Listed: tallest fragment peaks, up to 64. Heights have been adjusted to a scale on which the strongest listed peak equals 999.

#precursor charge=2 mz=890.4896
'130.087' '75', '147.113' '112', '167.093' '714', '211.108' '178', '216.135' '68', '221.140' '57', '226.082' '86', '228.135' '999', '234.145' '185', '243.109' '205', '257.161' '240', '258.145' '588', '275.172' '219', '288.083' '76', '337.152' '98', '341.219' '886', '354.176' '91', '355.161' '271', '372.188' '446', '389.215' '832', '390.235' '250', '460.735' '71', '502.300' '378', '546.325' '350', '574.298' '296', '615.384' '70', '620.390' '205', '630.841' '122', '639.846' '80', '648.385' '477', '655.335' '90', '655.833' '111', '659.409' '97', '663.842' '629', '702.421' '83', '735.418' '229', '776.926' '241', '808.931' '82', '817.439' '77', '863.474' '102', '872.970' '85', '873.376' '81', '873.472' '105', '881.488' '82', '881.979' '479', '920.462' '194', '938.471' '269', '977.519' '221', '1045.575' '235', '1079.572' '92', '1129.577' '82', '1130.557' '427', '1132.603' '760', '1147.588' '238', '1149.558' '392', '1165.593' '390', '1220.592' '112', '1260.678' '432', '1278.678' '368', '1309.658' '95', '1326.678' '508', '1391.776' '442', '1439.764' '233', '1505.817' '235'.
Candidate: VQLLH[+57.0215]SQNTSLINQK
Match confidence: 0.90
PTMs: carbamidomethylation on H5; Error: +0.4 ppm; Bond coverage: 13 of 14
Ions assigned:
- 228.135: b2
- 341.219: b3
- 389.215: y3
- 1132.603: y10
- 663.842: y11++
- 258.145: y2-NH3
- 1326.678: y11
- 881.979: p-NH3++
- 648.385: b5
- 372.188: y3-NH3
- 1391.776: b12
- 1260.678: b11-H2O
- 1165.593: b10
- 502.300: y4
- 1278.678: b11
- 574.298: b10-H2O++
- 776.926: y13++
- 257.161: y2-H2O
- 1147.588: b10-H2O
- 1505.817: b13
- 1045.575: y9
- 1439.764: y12
- 735.418: b6
- 977.519: b8
- 275.172: y2
- 620.390: a5
- 243.109: int. QN
- 211.108: b2-NH3
- 630.841: b11-H2O++
- 147.113: y1
- 655.833: y11-NH3++ 13C
- 863.474: b7
- 1309.658: y11-NH3
- 655.335: y11-NH3++
- 702.421: y6
- 808.931: b14-NH3++
- 881.488: p-H2O++
- 639.846: b11++
- 817.439: b14++
- 130.087: y1-NH3
- 615.384: y5

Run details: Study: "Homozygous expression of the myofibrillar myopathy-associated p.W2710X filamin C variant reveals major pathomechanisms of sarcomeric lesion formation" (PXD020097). The sample was sourced from Mus musculus. The digestion used trypsin. What were the spectra measured on? Q Exactive.